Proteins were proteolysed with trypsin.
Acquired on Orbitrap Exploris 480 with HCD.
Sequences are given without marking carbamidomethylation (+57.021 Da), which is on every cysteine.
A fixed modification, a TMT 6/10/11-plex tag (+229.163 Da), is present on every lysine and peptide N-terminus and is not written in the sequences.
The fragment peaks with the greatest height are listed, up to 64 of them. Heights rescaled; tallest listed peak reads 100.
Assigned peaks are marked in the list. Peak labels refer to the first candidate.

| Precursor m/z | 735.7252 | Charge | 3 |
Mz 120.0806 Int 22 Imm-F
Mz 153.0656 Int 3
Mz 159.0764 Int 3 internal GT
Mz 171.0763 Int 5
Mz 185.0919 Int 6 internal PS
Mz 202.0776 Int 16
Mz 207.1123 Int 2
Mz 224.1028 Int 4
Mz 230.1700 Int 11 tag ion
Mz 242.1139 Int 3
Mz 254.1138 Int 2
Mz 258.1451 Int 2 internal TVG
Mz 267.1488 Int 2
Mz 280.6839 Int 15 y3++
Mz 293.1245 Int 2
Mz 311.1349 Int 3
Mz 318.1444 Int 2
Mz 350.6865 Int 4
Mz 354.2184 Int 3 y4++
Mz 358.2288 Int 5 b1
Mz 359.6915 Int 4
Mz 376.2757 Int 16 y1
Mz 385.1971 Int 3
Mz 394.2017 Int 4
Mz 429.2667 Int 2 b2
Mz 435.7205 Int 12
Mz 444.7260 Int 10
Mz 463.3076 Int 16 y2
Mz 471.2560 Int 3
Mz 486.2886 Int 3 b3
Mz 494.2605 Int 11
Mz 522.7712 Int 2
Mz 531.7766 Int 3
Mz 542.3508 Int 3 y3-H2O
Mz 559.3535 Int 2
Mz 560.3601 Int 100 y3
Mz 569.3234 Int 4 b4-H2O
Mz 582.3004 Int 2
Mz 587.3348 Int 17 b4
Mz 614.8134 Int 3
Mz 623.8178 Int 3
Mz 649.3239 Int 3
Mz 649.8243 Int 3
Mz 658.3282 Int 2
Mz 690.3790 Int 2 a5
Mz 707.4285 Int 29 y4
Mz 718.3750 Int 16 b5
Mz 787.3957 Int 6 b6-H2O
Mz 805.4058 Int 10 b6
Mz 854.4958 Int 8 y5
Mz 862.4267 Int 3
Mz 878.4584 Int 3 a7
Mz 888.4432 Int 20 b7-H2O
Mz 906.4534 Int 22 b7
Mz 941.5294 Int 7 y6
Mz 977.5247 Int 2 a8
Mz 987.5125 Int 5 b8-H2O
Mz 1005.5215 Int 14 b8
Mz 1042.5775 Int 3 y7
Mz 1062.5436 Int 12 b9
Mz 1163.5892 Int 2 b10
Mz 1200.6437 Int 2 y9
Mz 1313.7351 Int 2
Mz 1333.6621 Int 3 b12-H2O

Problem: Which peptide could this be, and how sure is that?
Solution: QAGTMSTVGTTSFFPSK [almost certain]

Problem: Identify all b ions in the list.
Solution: b1, b2, b3, b4, b5, b6, b7, b8, b9 and b10.

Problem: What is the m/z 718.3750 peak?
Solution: The ion observed at m/z 718.3750 is b5. It represents the first 5 residues (QAGTM), charge 1+.

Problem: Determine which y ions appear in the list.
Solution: y1, y2, y3, y4, y5, y6, y7 and y9.